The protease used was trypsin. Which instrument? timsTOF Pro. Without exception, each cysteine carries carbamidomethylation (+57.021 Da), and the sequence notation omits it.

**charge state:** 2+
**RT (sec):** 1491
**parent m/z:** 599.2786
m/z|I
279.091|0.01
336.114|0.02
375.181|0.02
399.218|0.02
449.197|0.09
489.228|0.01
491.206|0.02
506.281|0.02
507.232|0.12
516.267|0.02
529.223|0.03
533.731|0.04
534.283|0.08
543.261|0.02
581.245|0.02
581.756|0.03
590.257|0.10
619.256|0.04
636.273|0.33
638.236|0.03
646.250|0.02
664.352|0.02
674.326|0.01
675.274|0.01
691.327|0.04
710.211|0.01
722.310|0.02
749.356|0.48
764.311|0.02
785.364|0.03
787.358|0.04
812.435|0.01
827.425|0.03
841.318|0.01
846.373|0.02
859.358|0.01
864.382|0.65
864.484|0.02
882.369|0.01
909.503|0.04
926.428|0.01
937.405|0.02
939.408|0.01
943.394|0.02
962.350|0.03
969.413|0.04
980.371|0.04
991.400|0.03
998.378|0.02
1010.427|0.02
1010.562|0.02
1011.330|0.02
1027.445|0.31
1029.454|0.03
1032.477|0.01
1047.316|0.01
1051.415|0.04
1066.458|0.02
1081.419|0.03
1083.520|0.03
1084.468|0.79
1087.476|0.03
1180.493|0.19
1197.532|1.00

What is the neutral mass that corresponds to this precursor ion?
The value is 1196.543 Da, the product of (m/z − 1.00728) and 2.

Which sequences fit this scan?
- IGYDLENMSR (prob. 0.99)

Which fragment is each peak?
1084.468 [y9], 864.382 [y7], 749.356 [y6], 636.273 [y5], 1027.445 [y8], 507.232 [y4], 449.197 [b4], 533.731 [y9-18^2], 787.358 [b7-18], 691.327 [b6], 336.114 [internal GYD], 846.373 [y7-18], 1066.458 [y9-18], 1010.427 [y8-17], 375.181 [y6^2]

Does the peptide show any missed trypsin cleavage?
None.

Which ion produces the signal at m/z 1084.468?
m/z 1084.468 is assigned as y9, that is, the last 9 residues (GYDLENMSR), charge 1+.